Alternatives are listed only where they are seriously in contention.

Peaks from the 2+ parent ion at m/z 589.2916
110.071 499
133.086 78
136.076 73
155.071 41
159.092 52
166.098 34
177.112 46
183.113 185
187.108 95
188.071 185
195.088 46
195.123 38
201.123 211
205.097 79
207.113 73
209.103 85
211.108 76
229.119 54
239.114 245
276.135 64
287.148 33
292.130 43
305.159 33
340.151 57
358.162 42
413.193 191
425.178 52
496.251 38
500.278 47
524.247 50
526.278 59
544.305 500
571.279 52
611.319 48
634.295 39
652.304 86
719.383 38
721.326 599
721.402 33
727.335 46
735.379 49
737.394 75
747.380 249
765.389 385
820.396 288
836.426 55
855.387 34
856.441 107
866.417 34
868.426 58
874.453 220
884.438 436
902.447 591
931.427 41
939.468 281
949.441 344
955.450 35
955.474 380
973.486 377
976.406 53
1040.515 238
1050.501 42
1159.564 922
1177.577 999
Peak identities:
205.097,y1
276.135,y2
413.193,y3
526.278,y4
868.426,y7
939.468,y8
1040.515,y9
239.114,b2
425.178,b4
524.247,b5
652.304,b6
765.389,b7
902.447,b8
973.486,b9
634.295,b6-H2O
747.380,b7-H2O
884.438,b8-H2O
955.474,b9-H2O
496.251,a5
737.394,a7
874.453,a8
1177.577,precursor
209.103,HA internal
110.071,H immonium
159.092,W immonium
Candidate: HTADVQLHAW
Assignment confidence: 99%
Molecular formula: C53H76N16O15
Calculated mass: 1176.5676 Da
Matched intensity: 55%
Bonds covered: 9 of 9
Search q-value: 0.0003
Source protein: Protein archease (ZBTB8OS, Q8IWT0)
Position in protein: 36-45
Organism: Homo sapiens
Further peaks fit a co-eluting peptide: EVEVGDRTSW/2 at m/z 589.28, with b2 229.119, y2 292.130, b3 358.162, y6 721.326, y7 820.396, y8 949.441

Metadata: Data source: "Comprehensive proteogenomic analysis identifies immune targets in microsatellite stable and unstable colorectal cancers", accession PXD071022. The biological material was derived from Homo sapiens. A protease was not used on the sample before the peptides were measured. Acquired on Orbitrap Ascend.